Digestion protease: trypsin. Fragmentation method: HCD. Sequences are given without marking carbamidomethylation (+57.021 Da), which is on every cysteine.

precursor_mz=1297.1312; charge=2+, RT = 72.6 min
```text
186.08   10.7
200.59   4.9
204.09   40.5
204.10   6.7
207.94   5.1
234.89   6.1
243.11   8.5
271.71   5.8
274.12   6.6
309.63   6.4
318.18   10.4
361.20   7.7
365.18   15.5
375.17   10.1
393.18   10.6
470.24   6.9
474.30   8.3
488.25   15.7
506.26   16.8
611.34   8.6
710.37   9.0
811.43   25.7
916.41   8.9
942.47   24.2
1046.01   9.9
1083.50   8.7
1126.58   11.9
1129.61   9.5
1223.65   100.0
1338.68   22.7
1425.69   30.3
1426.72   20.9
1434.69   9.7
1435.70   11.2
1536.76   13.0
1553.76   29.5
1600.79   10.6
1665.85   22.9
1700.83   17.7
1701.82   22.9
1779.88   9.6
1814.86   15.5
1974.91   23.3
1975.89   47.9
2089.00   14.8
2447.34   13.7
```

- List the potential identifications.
  STGFLICNFQSDPALMTTTYAVR (confidence 0.99)

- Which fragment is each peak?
  y6: 710.37
y7: 811.43
y8: 942.47
y10: 1126.58
y11: 1223.65
y12: 1338.68
y13: 1425.69
y14: 1553.76
y15: 1700.83
y16: 1814.86
y17: 1974.91
b4: 393.18
b5: 506.26
b4-H2O: 375.17
b5-H2O: 488.25
a4: 365.18
IC internal: 274.12
GFL internal: 318.18

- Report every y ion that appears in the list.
  y6, y7, y8, y10, y11, y12, y13, y14, y15, y16 and y17.

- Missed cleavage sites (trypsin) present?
  No missed sites.

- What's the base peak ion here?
  That peak, m/z 1223.65, is y11: the last 11 residues (PALMTTTYAVR), charge 1+.

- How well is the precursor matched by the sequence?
  Referenced to the computed m/z of 1297.1249, the error is +4.9 ppm.